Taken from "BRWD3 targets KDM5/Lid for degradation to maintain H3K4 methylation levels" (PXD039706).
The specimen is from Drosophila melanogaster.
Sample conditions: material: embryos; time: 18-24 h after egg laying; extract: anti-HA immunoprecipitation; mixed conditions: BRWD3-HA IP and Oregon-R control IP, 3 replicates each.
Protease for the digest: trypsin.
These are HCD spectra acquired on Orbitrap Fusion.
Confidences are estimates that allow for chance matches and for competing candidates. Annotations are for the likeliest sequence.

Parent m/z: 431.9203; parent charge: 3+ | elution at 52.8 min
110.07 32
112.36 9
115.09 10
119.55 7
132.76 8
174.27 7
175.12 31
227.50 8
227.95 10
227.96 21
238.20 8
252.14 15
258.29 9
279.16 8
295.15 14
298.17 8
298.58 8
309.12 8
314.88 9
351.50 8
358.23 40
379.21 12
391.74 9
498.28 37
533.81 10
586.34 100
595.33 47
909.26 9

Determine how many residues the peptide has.
9 residues in total.

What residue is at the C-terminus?
Arginine [R].

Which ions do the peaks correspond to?
y1+ +R = 175.12, y4+ +SVH = 498.28, y5+ +P = 595.33, y5++ = 298.17, b1+ +(+229.16)-Q = 358.23, b3+ +LD = 586.34, y2-NH3+ = 295.15, immonium H = 110.07

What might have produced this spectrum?
(+229.16)-QLDLPSVHR
Chance of being right: 0.99

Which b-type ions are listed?
b1 and b3.

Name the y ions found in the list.
y1, y4 and y5.